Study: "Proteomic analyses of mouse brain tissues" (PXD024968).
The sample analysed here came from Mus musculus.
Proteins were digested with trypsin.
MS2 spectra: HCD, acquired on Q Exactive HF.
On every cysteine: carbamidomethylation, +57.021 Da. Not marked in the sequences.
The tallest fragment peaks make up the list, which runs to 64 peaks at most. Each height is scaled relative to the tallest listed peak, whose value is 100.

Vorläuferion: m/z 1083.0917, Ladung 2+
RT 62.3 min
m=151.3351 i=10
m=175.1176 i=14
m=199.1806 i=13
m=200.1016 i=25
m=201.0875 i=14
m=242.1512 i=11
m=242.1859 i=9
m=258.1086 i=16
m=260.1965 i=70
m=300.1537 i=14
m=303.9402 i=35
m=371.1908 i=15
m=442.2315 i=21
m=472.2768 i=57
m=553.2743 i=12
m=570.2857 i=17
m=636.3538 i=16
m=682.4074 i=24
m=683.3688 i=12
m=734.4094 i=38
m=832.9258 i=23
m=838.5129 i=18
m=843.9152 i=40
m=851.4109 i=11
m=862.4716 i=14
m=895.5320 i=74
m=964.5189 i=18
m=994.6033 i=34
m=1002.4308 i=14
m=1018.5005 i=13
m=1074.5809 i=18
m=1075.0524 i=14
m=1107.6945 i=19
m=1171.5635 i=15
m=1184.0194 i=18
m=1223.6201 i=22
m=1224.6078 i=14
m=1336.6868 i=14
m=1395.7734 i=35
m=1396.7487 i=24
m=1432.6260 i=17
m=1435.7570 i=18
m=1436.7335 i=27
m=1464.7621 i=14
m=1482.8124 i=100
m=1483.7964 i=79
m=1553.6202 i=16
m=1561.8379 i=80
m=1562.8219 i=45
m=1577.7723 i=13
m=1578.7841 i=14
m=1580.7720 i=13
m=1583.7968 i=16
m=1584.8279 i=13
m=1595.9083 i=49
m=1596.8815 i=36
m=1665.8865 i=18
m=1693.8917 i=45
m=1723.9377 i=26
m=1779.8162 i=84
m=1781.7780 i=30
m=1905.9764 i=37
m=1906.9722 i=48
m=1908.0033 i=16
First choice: LGEAAQLSCQIVGRPLPDIK
Conf.: 0.99
Modified residues: only the fixed ones
Molecular formula: C94H161N27O29S
Calculated monoisotopic mass: 2164.1674 Da
Bonds covered: 13 of 19
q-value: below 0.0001
Protein match: Titin (Ttn, A2ASS6)
Location: 32335-32354
Observed mass: 2164.169 Da
Order not fixed by the main ion series: L1-E3, C9-Q10, P15-L16, P17-D18, I19-K20
Peak annotations: 260.1965 is y2, 472.2768 is y4, 682.4074 is y6, 838.5129 is y7, 895.5320 is y8, 994.6033 is y9, 1107.6945 is y10, 1395.7734 is y12, 1482.8124 is y13, 1595.9083 is y14, 1723.9377 is y15, 862.4716 is y15^2+, 300.1537 is b3, 371.1908 is b4, 442.2315 is b5, 570.2857 is b6, 683.3688 is b7, 1171.5635 is b11, 1483.7964 is b14, 1693.8917 is b16, 1905.9764 is b18, 242.1859 is y2-H2O, 1562.8219 is b15-H2O, 1074.5809 is precursor-NH3^2+, 200.1016 is internal AQ, 201.0875 is internal EA, 242.1512 is internal QL, 258.1086 is internal GEA, 1906.9722 is b18 13C